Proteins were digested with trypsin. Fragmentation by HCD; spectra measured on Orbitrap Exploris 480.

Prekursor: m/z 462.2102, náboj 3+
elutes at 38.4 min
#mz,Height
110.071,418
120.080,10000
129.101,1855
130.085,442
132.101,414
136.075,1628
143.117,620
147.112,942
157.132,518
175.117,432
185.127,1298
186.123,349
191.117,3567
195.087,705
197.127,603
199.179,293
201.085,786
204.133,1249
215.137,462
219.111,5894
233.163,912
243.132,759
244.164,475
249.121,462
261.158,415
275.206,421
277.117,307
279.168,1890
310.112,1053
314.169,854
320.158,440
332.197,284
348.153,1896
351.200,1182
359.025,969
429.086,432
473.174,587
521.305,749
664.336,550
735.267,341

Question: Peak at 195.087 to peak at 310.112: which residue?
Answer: Gap of 115.025 observed, consistent with residue mass 115.027 for aspartate (D).

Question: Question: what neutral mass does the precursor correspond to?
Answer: Evaluating 3 × (m/z − 1.00728) gives 1383.609 Da.

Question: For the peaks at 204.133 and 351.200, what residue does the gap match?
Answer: Delta = 147.067; match: phenylalanine (F) (residue mass 147.068).

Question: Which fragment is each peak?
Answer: 147.11 (y1), 204.13 (y2), 351.20 (y3), 521.31 (y5), 261.16 (y5++), 195.09 (b2), 310.11 (b3), 473.17 (b4), 735.27 (b6), 129.10 (y1-H2O), 130.09 (y1-NH3), 186.12 (y2-H2O), 110.07 (Imm-H), 120.08 (Imm-F), 136.08 (Imm-Y)

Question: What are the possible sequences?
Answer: GHDYFDEGLFGK (confidence 99%)

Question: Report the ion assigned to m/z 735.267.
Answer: The ion at m/z 735.267 is b6, corresponding to the first 6 residues (GHDYFD), charge 1+.

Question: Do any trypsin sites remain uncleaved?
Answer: Zero missed sites.

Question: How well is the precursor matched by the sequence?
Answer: Theoretical m/z 462.2105; mass error -0.5 ppm.

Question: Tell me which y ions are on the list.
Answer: y1, y2, y3 and y5.